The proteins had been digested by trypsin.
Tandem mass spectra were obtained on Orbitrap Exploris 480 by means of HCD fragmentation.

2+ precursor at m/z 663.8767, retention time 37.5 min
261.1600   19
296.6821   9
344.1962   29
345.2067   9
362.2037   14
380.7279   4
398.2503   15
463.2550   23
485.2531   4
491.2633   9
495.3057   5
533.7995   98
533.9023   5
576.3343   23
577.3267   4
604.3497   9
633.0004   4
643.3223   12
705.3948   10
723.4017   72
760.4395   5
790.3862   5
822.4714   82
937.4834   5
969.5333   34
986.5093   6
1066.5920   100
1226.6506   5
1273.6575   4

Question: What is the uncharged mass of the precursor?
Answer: With 1.00728 as the proton mass, (m/z − 1.00728) × 2 = 1325.739 Da.

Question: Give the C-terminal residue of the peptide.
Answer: K, lysine.

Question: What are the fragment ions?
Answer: {"y(9)": 1066.5920, "y(9)^2": 533.7995, "y(7)": 822.4714, "y(6)": 723.4017, "y(8)": 969.5333, "y(3)-H2O": 344.1962, "y(5)": 576.3343, "y(4)": 463.2550, "b(2)": 261.1600, "y(3)": 362.2037, "y(6)-H2O": 705.3948, "int. PFVF": 491.2633, "b(5)": 604.3497}

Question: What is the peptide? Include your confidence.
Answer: FIPFVFLTSQK (99%)